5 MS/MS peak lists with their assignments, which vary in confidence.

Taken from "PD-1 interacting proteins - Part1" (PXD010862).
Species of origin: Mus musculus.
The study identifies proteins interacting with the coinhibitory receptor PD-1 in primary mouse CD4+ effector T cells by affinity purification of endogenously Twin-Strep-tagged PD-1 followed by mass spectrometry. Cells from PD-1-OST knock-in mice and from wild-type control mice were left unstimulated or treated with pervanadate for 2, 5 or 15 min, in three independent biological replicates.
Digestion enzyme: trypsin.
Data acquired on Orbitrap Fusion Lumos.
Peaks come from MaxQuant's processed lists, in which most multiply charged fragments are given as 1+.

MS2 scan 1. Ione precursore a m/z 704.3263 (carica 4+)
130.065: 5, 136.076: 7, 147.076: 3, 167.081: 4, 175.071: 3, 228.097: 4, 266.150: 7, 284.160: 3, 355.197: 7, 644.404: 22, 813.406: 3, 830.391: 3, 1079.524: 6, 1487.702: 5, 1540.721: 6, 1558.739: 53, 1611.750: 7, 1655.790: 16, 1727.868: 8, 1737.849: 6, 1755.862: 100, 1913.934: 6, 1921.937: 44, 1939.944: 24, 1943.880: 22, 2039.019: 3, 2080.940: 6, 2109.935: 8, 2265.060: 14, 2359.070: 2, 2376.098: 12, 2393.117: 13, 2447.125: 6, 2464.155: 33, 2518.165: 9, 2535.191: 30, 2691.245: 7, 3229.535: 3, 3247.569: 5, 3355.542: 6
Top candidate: unknown

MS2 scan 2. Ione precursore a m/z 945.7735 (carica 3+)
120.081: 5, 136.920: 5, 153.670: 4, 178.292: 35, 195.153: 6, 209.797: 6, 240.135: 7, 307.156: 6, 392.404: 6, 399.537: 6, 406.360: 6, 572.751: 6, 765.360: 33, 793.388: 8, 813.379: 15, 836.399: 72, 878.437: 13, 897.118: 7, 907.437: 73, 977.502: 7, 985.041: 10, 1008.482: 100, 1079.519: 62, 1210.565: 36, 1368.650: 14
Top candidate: EKLC(cam)YVALDFEQEMATAASSS(fo)SLEK 10%; else EKLC(cam)YVALDFEQEMATAASSSS(fo)LEK 10%; else EKLC(cam)YVALDFEQEMATAAS(fo)SSSLEK 10%; else EKLC(cam)YVALDFEQEMATAASS(fo)SSLEK 10%; else anything else 60%
Fragment matches, assuming the first: 1008.482 -> y10 | 907.437 -> y9 | 836.399 -> y8 | 1079.519 -> y11 | 1210.565 -> y12 | 765.360 -> y7 | 813.379 -> b13++ | 1368.650 -> b11 | 793.388 -> b6 | 977.502 -> b8 | 240.135 -> b2-H2O | 120.081 -> F immonium

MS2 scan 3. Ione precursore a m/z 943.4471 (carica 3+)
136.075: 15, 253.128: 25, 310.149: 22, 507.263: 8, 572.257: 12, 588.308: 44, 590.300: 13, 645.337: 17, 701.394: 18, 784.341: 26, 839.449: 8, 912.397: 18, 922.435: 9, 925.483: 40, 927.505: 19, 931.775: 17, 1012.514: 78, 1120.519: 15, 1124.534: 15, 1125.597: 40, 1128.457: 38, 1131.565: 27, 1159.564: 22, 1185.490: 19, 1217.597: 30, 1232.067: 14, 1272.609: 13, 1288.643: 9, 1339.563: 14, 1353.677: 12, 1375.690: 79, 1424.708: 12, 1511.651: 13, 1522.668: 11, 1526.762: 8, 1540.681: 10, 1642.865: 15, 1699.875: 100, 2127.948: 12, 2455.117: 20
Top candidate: NWRDPDQTDGPGLSYLSSHIANVER with an M+1 precursor 85%; else anything else 15%
Chemical formula: C121H183N37O42; Theoretical neutral mass: 2826.3321 Da; Bond coverage: 12 of 24
Fragment matches: 1699.875 -> y16 | 1375.690 -> y12 | 1012.514 -> y9 | 588.308 -> y5 | 1125.597 -> y10 | 925.483 -> y8 | 784.341 -> b6 | 1185.490 -> b10 | 912.397 -> b7 | 701.394 -> y6 | 1120.519 -> b20++ | 1642.865 -> y15 | 136.075 -> Y immonium | 1339.563 -> b12 | 572.257 -> b4

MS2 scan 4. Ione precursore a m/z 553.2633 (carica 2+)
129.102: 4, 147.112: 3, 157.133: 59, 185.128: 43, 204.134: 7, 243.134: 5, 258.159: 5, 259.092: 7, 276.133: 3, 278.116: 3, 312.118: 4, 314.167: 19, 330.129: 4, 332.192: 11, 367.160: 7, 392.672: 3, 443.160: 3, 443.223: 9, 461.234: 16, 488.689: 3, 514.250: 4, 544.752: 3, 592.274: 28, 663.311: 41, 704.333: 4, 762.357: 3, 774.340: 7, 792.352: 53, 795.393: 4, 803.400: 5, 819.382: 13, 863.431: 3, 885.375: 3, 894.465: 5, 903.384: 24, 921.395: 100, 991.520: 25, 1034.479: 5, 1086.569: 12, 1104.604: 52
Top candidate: ALEEAME(cam)QK 60%; else ALEEAMEQK(cam) 10%; else anything else 30%
Fragment matches, assuming the first: 921.395 -> y7 | 157.133 -> a2 | 792.352 -> y6 | 185.128 -> b2 | 663.311 -> y5 | 592.274 -> y4 | 903.384 -> y7-H2O | 314.167 -> b3 | 461.234 -> y3 | 443.223 -> y3-H2O | 259.092 -> internal-EE | 774.340 -> y6-H2O | 1034.479 -> y8 | 243.134 -> internal-LE | 312.118 -> internal-EEA-H2O | 330.129 -> internal-EEA | 129.102 -> y1-H2O | 514.250 -> b5 | 147.112 -> y1 | 544.752 -> p-NH3++

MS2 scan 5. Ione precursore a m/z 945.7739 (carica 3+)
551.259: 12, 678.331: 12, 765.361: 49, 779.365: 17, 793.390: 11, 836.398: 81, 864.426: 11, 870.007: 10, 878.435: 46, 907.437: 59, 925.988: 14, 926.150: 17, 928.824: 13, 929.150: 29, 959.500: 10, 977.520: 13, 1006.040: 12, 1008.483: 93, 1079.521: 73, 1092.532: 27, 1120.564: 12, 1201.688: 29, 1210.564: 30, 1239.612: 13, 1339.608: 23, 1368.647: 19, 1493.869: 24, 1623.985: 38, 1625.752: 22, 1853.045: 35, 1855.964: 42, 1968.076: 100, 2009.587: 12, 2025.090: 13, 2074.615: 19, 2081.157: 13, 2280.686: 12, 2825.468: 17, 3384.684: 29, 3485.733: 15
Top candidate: EKLC(cam)YVALDFEQEMATAASSS(fo)SLEK 30%; else EKLC(cam)YVALDFEQEMATAASSSS(fo)LEK 30%; else EKLC(cam)YVALDFEQEMATAASS(fo)SSLEK 30%
Fragment matches, assuming the first: 1008.483 -> y10 | 836.398 -> y8 | 1079.521 -> y11 | 907.437 -> y9 | 765.361 -> y7 | 1210.564 -> y12 | 1092.532 -> b9 | 1339.608 -> y13 | 1625.752 -> b13 | 1368.647 -> b11 | 1239.612 -> b10 | 977.520 -> b8 | 678.331 -> y6 | 793.390 -> b6 | 864.426 -> b7 | 959.500 -> b8-H2O